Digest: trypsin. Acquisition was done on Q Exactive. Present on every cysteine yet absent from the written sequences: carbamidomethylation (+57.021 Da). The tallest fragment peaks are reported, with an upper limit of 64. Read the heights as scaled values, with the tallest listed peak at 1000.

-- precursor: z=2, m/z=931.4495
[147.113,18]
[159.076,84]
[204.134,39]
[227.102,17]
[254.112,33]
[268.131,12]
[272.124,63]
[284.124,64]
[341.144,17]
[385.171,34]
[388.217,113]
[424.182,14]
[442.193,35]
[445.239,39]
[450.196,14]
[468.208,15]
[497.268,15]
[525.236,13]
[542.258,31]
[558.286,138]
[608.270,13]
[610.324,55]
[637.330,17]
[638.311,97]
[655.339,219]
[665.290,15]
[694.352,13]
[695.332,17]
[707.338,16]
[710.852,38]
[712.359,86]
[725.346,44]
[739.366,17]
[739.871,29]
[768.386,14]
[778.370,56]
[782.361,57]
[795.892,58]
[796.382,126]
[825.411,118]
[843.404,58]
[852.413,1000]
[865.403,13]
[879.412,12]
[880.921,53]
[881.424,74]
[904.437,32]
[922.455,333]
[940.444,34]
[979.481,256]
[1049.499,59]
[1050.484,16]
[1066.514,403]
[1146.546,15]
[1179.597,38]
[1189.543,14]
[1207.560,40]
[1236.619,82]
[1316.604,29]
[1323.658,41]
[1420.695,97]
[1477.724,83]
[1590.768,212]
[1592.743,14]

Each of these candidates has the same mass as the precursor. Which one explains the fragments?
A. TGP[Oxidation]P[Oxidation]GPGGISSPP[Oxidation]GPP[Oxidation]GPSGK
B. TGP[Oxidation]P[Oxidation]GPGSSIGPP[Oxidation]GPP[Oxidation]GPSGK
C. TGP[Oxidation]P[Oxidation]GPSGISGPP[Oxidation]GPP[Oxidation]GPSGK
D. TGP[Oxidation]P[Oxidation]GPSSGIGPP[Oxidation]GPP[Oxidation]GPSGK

Best fit: C
Series b and y, matched ions: 24 for A, 26 for B, 29 for C and 26 for D.

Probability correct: 0.90
Assigned peaks:
mz,ion
147.113,y1 +K
204.134,y2 +G
388.217,y4 +PS
445.239,y5 +G
558.286,y6 +P[Oxidation]
655.339,y7 +P
712.359,y8 +G
825.411,y9 +P[Oxidation]
922.455,y10 +P
979.481,y11 +G
1066.514,y12 +S
1179.597,y13 +I
1236.619,y14 +G
1323.658,y15 +S
1420.695,y16 +P
710.852,y16(2+)
1477.724,y17 +G
739.366,y17(2+)
1590.768,y18 +P[Oxidation]
795.892,y18(2+)
852.413,y19(2+) +P[Oxidation]
880.921,y20(2+) +G
159.076,b2 +TG
272.124,b3 +P[Oxidation]
385.171,b4 +P[Oxidation]
442.193,b5 +G
796.382,b9
940.444,b11 +SG
1207.560,b14 +PP[Oxidation]G
637.330,y7-18
638.311,y7-17
694.352,y8-18
695.332,y8-17
1049.499,y12-17
843.404,y19-18(2+)
254.112,b3-18
424.182,b5-18
608.270,b7-18
665.290,b8-18
778.370,b9-18
865.403,b10-18
1189.543,b14-18
768.386,a9
227.102,int(P[Oxidation]P[Oxidation])
284.124,int(GP[Oxidation]P[Oxidation])
341.144,int(GP[Oxidation]P[Oxidation]G)
468.208,int(P[Oxidation]P[Oxidation]GPS)
739.871,y17(2+)+i
881.424,y20(2+)+i